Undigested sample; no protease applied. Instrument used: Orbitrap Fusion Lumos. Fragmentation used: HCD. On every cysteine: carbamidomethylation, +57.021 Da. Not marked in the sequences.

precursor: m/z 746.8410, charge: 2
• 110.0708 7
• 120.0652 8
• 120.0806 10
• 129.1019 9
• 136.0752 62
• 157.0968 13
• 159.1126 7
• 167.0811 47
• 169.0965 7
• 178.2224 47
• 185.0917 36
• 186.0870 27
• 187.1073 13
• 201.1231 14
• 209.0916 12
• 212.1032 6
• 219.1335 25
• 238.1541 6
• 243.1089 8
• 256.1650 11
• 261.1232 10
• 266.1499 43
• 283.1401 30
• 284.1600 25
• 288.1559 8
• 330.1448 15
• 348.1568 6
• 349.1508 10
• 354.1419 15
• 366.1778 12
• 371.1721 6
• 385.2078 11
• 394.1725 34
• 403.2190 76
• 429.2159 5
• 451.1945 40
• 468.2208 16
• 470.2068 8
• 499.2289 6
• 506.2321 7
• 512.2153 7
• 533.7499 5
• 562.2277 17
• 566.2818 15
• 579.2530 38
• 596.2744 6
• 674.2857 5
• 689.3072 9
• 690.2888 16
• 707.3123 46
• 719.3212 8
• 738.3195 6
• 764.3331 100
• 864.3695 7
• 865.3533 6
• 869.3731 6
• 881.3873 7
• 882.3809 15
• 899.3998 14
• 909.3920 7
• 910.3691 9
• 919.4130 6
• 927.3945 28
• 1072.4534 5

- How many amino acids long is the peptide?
  14 residues in total.

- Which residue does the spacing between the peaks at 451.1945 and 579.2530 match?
  The difference is 128.0585, which corresponds to glutamine (Q), residue mass 128.0586.

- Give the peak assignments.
  y1 +T = 120.0652 | y2 +V = 219.1335 | y4 +PS = 403.2190 | y5 +Y = 566.2818 | b2 +[Gln->pyro-Glu]-QP = 209.0916 | b4 +GQ = 394.1725 | b5 +G = 451.1945 | b6 +Q = 579.2530 | b7 +Q = 707.3123 | b8 +G = 764.3331 | b9 +Y = 927.3945 | y2-H2O = 201.1231 | y3-H2O = 288.1559 | y4-H2O = 385.2078 | b6-NH3 = 562.2277 | b7-H2O = 689.3072 | b7-NH3 = 690.2888 | b9-H2O = 909.3920 | b9-NH3 = 910.3691 | b10-H2O = 1072.4534 | a4 = 366.1778 | a9 = 899.3998 | parent-NH3++ = 738.3195 | internal-PS-CO = 157.0968 | internal-SV-CO = 159.1126 | internal-PS-H2O = 167.0811 | internal-SV-H2O = 169.0965 | internal-PS = 185.0917 | internal-GQ = 186.0870 | internal-SV = 187.1073 | internal-GQG = 243.1089 | internal-YP = 261.1232 | internal-PSV-H2O = 266.1499 | internal-PGQ = 283.1401 | internal-PSV = 284.1600 | internal-YPS-H2O = 330.1448 | internal-YPS = 348.1568 | internal-QGY = 349.1508 | internal-PGQGQ = 468.2208 | internal-QGYY = 512.2153 | imm Y = 136.0752

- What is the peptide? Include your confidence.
  [Gln->pyro-Glu]-QPGQGQQGYYPSVT - 99%

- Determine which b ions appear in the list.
  b2, b4, b5, b6, b7, b8 and b9.

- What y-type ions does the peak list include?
  y1, y2, y4 and y5.

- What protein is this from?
  D hordein (A0A8I6WKF6, Hordeum vulgare), residues 260 to 273; number of other genes with the same peptide: 1.

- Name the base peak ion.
  The peak at m/z 764.3331 is b8: the first 8 residues (QPGQGQQG), charge 1+.